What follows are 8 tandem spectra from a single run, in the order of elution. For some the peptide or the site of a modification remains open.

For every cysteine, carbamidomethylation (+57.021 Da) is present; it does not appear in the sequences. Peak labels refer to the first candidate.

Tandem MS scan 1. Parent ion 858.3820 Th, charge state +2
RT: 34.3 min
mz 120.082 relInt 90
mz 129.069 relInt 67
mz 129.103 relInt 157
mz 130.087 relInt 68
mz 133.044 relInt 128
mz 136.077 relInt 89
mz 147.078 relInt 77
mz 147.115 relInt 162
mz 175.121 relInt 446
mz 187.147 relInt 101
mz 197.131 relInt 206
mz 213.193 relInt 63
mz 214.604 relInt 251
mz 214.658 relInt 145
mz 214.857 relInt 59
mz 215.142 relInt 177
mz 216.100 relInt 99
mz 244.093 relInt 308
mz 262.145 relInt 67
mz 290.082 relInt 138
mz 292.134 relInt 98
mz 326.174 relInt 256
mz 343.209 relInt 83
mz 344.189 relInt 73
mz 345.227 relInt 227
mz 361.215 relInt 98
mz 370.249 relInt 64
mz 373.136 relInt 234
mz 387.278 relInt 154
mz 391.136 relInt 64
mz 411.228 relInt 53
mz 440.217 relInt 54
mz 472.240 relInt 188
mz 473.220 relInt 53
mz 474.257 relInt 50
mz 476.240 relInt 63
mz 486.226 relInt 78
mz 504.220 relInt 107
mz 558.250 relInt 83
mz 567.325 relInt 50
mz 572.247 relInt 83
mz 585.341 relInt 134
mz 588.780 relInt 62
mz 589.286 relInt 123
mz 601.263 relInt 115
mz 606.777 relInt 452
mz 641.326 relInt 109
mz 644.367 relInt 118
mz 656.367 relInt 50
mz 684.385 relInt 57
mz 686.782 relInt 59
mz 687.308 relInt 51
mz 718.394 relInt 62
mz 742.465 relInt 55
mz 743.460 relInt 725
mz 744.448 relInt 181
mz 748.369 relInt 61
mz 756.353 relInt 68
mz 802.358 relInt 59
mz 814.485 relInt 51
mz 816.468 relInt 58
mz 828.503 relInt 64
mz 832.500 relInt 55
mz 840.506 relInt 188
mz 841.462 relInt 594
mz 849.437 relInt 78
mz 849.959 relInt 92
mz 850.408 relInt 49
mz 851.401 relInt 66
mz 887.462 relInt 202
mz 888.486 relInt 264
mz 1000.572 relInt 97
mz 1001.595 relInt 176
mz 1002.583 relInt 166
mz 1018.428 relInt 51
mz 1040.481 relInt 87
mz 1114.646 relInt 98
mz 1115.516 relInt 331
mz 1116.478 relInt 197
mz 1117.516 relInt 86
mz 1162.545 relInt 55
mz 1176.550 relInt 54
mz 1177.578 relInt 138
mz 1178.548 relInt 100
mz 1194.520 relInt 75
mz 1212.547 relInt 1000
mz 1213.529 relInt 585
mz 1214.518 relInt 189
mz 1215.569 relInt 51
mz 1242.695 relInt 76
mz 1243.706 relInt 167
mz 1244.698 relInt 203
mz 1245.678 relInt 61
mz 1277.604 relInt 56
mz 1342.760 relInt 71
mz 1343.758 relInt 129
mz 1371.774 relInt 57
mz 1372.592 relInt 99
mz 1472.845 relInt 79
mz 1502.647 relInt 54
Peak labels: y1 at 147.115, y3 at 411.228, y5 at 641.326, y6 at 756.353, y8 at 1018.428, y9++ at 558.250, y10 at 1212.547, y10++ at 606.777, y11 at 1372.592, b2 at 215.142, b3 at 344.189, b4 at 504.220, y1-H2O at 129.103, y1-NH3 at 130.087, y10-H2O at 1194.520, b2-H2O at 197.131, b3-H2O at 326.174, a2 at 187.147, TEC internal at 391.136, immonium C(cam) at 133.044, immonium Y at 136.077
Proposed sequence: LTECPPMMDTEYTK [99%]

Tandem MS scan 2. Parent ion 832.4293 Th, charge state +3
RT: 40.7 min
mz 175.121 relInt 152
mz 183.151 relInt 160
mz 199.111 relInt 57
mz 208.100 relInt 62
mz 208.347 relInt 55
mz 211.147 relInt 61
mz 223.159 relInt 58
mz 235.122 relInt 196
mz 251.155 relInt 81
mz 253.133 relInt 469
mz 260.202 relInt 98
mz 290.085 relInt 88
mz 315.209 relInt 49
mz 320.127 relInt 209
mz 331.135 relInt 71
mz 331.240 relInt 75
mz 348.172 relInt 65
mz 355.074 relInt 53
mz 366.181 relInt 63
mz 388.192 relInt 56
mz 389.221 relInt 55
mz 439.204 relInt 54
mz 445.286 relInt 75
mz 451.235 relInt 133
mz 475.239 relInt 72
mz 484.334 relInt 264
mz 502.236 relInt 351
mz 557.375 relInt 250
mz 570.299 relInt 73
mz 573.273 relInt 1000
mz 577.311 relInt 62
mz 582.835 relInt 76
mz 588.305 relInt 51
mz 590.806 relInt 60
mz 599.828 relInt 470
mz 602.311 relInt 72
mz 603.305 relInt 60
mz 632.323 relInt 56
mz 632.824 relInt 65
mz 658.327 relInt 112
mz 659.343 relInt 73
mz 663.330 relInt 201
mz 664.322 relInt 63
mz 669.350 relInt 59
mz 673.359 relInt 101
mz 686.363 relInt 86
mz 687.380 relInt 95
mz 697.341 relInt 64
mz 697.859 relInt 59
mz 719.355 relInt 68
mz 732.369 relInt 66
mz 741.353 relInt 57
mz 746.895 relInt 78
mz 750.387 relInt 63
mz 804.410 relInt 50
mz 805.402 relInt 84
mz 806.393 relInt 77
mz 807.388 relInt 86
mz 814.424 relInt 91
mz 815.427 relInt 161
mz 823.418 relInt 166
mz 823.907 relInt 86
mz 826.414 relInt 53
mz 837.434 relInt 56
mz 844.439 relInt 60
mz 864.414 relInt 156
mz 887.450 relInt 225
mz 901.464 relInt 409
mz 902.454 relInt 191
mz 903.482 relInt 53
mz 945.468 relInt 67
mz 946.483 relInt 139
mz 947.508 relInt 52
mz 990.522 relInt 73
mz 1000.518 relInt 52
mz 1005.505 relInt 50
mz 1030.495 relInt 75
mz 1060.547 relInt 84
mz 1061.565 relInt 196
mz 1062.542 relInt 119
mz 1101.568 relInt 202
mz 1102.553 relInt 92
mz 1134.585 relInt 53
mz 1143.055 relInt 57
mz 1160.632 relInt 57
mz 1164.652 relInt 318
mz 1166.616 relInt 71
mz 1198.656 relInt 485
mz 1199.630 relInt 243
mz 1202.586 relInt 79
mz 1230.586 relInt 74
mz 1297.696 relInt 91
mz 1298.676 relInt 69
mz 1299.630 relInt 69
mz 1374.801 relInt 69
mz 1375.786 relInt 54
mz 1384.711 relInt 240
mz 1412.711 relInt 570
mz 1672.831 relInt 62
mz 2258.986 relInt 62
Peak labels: y1 at 175.121, y3 at 475.239, y6 at 804.410, y7 at 901.464, y7++ at 451.235, y8 at 1030.495, y10 at 1202.586, y11++ at 658.327, y14 at 1672.831, y15++ at 887.450, y19++ at 1143.055, b2 at 211.147, b7 at 823.418, b10++ at 590.806, b12++ at 697.859, b7-H2O at 805.402, b7-NH3 at 806.393, b8-H2O at 902.454, b15-H2O++ at 837.434, a2 at 183.151, prec-H2O+++ at 826.414
Proposed sequence: IPPNYHTPPYLTAEPEVTYHR [99%]

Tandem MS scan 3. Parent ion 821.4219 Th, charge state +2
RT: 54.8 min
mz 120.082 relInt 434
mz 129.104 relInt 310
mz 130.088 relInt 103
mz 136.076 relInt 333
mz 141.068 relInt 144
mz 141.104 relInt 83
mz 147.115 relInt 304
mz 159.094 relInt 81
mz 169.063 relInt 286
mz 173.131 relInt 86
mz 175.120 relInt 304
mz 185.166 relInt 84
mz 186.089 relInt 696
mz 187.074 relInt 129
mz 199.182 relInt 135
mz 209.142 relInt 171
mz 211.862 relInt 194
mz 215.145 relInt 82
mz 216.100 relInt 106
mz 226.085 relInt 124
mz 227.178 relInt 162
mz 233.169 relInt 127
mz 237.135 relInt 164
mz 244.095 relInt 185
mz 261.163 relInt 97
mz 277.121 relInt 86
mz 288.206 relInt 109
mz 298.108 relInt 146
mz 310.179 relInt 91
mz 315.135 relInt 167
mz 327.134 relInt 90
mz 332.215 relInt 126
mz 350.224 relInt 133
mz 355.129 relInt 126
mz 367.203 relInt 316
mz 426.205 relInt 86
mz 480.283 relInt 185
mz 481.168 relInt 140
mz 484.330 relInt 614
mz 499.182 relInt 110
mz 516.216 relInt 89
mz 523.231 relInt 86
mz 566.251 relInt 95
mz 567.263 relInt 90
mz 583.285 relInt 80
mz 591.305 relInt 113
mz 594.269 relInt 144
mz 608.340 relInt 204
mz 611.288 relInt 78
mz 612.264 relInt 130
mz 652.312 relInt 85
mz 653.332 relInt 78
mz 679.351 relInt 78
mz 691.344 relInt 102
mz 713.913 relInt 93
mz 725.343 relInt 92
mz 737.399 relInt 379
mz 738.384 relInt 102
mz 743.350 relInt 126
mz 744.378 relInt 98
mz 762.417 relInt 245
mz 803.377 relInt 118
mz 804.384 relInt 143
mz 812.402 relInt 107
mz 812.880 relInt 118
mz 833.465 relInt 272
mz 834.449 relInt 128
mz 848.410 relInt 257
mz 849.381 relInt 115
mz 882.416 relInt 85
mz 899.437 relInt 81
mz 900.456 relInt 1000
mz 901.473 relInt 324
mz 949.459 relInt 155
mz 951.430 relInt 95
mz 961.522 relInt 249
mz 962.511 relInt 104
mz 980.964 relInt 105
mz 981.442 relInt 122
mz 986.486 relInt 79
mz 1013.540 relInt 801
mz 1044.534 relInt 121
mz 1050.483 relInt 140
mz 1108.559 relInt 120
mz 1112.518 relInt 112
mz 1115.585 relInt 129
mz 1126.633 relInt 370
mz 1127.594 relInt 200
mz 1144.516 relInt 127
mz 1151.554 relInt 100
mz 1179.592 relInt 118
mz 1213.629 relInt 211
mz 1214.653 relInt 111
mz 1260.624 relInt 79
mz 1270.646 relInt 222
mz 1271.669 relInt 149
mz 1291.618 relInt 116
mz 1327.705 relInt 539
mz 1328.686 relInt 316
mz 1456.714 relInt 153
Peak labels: y1 at 147.115, y2 at 310.179, y3 at 367.203, y4 at 480.283, y5 at 608.340, y6 at 737.399, y7 at 900.456, y8 at 1013.540, y9 at 1126.633, y10 at 1213.629, y11 at 1270.646, y12 at 1327.705, y13 at 1456.714, b2 at 186.089, b3 at 315.135, b6 at 516.216, y1-H2O at 129.104, y1-NH3 at 130.088, y5-NH3 at 591.305, b2-NH3 at 169.063, b3-NH3 at 298.108, b4-NH3 at 355.129, b6-NH3 at 499.182, b7-H2O at 611.288, b7-NH3 at 612.264, b8-NH3 at 725.343, b11-H2O at 1144.516, prec-H2O++ at 812.402, prec-NH3++ at 812.880, EGG-H2O internal at 226.085, EGG internal at 244.095, immonium Y at 136.076
Proposed sequence: ANEGGSLLYEQLGYK [99%]

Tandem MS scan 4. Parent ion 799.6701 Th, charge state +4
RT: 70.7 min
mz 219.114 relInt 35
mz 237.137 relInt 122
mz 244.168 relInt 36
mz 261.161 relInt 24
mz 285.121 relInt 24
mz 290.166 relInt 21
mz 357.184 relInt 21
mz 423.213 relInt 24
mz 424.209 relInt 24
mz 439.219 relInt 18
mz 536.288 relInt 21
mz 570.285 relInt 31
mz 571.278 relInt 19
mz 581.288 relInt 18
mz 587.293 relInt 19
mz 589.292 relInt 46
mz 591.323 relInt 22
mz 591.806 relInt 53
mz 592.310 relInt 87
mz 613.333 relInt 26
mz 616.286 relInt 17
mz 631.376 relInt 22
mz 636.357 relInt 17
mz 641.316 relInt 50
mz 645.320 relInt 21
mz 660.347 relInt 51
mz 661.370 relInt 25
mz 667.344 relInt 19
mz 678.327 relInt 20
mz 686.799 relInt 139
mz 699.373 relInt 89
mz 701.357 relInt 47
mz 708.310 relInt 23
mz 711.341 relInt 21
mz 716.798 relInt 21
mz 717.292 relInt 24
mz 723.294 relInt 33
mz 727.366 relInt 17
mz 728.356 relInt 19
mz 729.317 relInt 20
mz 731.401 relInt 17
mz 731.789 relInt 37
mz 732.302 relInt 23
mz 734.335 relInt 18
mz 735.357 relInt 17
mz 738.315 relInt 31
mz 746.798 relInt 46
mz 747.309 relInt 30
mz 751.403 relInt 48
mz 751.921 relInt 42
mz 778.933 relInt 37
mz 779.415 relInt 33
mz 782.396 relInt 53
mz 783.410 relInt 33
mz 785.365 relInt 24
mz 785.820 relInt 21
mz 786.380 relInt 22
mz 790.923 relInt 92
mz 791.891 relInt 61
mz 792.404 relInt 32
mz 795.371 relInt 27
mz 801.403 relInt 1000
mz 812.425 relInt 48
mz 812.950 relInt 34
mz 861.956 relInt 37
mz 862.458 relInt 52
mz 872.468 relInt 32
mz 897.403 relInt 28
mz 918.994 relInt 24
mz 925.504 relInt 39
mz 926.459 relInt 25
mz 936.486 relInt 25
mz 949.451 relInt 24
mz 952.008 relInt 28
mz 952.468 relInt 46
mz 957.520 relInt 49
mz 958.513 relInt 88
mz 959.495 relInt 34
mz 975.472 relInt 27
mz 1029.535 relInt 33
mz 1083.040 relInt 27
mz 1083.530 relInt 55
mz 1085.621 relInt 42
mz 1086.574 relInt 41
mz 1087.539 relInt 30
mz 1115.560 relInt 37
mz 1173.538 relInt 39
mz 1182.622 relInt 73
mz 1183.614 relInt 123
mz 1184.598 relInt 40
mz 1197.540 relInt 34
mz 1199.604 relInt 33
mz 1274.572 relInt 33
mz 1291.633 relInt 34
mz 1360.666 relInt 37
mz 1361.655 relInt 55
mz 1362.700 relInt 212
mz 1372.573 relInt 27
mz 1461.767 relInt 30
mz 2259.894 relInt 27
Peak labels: y2 at 244.168, y5++ at 237.137, y7 at 699.373, y15++ at 812.425, y16++ at 861.956, b2 at 219.114, b6 at 728.356, b11 at 1197.540, b17++ at 949.451, b21++ at 1199.604, b6-NH3 at 711.341, y16++ M+1 at 862.458
Proposed sequence: AFLMQHAPAN(deam)DYLVTSHIHLHVPEGATPK [55%]

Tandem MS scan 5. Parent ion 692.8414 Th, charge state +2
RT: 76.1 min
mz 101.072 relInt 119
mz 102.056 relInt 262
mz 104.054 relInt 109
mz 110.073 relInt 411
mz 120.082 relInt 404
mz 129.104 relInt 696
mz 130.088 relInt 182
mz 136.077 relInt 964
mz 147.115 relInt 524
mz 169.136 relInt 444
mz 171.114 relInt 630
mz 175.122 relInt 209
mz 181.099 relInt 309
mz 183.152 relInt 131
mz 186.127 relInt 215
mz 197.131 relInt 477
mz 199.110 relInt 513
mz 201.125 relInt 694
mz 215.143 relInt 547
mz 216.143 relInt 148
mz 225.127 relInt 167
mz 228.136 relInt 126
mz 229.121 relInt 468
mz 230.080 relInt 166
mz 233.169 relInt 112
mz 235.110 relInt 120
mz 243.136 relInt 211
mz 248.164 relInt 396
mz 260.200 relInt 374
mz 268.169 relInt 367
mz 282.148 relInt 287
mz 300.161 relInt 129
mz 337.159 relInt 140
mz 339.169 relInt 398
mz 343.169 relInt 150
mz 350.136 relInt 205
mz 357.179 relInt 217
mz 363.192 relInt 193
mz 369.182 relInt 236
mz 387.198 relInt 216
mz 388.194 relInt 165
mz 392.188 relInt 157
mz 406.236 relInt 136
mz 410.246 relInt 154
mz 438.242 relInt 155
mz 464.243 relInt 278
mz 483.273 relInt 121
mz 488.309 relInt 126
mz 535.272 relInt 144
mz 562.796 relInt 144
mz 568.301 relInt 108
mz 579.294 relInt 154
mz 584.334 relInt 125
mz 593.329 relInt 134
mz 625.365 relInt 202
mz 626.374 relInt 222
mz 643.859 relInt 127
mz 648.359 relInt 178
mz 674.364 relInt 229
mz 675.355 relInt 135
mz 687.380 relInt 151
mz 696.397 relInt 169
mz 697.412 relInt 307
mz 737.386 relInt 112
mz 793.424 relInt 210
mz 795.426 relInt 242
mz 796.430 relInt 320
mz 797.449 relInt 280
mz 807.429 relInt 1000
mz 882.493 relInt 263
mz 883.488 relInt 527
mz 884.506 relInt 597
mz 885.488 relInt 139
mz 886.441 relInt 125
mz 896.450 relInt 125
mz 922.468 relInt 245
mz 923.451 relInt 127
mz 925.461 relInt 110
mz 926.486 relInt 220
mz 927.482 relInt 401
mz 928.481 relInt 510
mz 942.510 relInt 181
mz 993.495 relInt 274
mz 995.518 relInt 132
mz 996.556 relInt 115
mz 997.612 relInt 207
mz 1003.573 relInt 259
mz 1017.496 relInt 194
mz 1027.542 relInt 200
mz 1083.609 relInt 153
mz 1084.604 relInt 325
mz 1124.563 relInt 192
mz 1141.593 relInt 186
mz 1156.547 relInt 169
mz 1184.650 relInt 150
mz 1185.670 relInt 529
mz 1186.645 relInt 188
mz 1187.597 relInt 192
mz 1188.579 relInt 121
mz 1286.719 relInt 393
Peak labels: y1 at 175.122, y4 at 568.301, y7 at 807.429, y9 at 993.495, b2 at 229.121, b3 at 392.188, a2 at 201.125, immonium M at 104.054, immonium Y at 136.077
Proposed sequence: DIYADPAAYVMR [65%]

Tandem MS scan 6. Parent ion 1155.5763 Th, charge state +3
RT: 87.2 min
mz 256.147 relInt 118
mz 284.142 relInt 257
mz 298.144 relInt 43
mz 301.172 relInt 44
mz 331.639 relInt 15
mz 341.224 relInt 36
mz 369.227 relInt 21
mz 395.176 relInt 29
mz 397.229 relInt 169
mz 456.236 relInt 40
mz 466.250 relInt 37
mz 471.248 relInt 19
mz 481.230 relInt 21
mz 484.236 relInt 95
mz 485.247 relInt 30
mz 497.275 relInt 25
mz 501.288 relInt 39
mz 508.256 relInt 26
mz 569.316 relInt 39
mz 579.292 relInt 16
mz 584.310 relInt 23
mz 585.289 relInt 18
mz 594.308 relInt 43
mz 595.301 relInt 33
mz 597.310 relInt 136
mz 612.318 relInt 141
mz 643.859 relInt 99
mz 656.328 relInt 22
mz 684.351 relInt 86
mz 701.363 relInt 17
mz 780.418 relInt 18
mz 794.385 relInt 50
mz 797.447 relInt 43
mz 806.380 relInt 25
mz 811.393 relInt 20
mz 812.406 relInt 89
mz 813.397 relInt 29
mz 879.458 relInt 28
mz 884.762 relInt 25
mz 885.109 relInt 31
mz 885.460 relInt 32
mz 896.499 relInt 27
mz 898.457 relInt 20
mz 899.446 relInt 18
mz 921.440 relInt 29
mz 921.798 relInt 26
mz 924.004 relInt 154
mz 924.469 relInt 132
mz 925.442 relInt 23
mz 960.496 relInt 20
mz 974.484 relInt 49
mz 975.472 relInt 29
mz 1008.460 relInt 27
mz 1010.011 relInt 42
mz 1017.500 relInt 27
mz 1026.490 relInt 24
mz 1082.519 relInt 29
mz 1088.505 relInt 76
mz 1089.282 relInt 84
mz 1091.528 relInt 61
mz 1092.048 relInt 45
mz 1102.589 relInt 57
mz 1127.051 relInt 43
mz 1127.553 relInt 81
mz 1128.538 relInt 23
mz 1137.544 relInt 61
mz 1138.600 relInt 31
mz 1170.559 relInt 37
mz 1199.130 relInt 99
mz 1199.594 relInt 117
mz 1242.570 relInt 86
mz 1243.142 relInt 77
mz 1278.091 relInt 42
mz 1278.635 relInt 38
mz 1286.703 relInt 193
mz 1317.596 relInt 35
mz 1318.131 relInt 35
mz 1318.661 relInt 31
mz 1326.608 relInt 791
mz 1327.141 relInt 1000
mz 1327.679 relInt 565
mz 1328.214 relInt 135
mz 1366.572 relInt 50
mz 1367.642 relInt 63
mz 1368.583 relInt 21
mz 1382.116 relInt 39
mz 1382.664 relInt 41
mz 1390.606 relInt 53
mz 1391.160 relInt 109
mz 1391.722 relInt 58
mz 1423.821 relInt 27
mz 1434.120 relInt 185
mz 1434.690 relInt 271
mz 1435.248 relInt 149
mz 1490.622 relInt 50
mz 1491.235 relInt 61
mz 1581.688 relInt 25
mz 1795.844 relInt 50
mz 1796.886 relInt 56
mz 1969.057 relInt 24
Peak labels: none made
Proposed sequence: not identified

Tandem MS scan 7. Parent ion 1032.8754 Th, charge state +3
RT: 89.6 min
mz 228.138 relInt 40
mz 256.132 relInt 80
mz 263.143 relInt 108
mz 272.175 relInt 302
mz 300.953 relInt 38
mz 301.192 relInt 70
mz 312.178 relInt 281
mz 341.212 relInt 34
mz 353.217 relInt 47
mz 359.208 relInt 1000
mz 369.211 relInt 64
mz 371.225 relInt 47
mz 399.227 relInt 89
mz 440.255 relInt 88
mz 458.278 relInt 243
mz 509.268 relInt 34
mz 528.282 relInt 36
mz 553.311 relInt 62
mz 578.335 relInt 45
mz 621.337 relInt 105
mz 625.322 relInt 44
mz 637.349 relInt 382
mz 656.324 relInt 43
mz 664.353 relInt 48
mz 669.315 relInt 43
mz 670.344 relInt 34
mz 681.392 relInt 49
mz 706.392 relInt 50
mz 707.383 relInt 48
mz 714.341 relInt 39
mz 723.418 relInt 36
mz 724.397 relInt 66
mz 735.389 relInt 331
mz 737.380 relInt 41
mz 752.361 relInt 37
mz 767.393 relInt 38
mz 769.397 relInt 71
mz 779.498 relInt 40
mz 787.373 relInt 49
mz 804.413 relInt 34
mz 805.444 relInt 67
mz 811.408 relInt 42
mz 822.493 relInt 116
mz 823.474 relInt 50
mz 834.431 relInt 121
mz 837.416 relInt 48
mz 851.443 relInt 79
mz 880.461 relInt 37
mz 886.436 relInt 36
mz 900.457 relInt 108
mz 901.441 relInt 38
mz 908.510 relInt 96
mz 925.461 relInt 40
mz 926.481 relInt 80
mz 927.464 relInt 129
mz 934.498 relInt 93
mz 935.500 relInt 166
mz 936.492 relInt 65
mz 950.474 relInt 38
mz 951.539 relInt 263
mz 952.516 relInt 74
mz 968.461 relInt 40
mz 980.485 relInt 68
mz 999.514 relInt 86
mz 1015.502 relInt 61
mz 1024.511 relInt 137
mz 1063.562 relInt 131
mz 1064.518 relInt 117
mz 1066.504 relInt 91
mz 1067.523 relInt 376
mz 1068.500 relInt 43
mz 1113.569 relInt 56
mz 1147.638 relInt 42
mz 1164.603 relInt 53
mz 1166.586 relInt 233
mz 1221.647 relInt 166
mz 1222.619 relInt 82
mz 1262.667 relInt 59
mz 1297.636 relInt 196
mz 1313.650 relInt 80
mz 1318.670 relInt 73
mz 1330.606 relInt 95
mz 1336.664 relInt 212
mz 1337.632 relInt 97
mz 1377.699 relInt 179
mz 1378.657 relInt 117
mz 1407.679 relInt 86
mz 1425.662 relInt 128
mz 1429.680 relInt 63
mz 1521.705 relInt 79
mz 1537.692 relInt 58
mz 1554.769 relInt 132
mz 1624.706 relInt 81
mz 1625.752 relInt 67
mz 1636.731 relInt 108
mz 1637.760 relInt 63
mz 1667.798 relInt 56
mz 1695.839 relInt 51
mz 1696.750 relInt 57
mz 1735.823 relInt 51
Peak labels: y3 at 359.208, y4 at 458.278, y5 at 621.337, y6 at 735.389, y7 at 834.431, y8 at 935.500, y9 at 1063.562, y10 at 1164.603, y12 at 1336.664, y13 at 1407.679, y14 at 1521.705, y15 at 1636.731, y16 at 1735.823, b2 at 228.138, b5 at 553.311, b7 at 723.418, b8 at 822.493, b9 at 951.539, b11 at 1147.638, b12 at 1262.667, y4-H2O at 440.255, y14-H2O++ at 752.361, y20-H2O++ at 1064.518, b7-NH3 at 706.392, b8-NH3 at 805.444, b9-NH3 at 934.498, GLVE internal at 399.227, PVDVVD internal at 625.322
Proposed sequence: VQGPK(carb)GLVEPVDVVDNADGTQTVNYVPSR [85%]

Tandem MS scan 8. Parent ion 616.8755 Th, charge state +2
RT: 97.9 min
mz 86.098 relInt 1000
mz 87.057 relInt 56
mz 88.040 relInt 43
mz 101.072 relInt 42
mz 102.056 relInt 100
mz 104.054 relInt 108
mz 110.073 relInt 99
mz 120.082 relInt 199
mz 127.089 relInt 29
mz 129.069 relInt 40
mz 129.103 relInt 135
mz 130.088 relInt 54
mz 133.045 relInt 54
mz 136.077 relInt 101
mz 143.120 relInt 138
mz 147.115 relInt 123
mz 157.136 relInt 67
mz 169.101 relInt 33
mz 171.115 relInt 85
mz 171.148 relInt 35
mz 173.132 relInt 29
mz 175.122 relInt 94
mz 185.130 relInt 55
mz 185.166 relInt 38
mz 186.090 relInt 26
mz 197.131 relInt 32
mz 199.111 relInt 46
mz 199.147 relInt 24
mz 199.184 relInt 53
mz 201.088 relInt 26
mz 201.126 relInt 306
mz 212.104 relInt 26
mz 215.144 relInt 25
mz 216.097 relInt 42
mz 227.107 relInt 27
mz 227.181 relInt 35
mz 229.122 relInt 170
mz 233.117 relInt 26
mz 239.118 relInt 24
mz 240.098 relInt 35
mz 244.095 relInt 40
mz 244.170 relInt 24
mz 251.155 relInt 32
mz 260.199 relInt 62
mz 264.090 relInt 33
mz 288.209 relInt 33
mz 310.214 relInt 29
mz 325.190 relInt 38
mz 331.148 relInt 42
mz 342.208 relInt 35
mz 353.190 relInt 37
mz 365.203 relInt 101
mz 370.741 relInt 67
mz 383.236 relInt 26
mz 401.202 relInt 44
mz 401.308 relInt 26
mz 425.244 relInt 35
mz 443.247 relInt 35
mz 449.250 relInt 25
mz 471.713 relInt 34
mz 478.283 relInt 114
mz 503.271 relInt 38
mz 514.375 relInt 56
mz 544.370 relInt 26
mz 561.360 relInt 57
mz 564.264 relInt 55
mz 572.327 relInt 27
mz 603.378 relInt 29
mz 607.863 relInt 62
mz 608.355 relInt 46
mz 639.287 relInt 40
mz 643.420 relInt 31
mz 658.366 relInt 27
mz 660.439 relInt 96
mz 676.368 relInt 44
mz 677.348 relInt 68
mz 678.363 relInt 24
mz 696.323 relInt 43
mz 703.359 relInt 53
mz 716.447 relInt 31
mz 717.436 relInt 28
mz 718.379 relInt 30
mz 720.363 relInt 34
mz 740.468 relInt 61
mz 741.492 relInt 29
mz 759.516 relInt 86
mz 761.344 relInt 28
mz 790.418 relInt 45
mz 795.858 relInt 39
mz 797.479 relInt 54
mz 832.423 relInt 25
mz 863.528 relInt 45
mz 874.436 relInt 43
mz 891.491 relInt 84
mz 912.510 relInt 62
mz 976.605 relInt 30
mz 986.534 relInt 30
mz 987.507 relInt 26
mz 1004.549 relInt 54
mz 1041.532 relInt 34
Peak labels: y1 at 147.115, y2 at 260.199, y5 at 603.378, y6 at 716.447, y7 at 863.528, y8 at 976.605, y1-H2O at 129.103, y1-NH3 at 130.088, b2-H2O at 239.118, b2-NH3 at 240.098, b3-NH3 at 353.190, a1 at 101.072, a3 at 342.208, prec-H2O++ at 607.863, prec-NH3++ at 608.355, immonium L/I at 86.098, immonium E at 102.056, immonium F at 120.082
Proposed sequence: QQIFIELTLK [40%] or QQLFIELTLK [40%]
I/L variants: identical fragment masses.

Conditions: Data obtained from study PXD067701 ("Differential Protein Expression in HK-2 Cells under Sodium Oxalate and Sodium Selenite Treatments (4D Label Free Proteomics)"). Organism(s): Homo sapiens. Urea lysis, FASP trypsin digestion; nanoLC (EASY nLC 1200, 30 cm C18, 150 min gradient) on Q Exactive HF-X, data-dependent acquisition, HCD top 60. Experimental condition: strain: HK-2; material: cells. The sample was digested using trypsin. The method of fragmentation was HCD.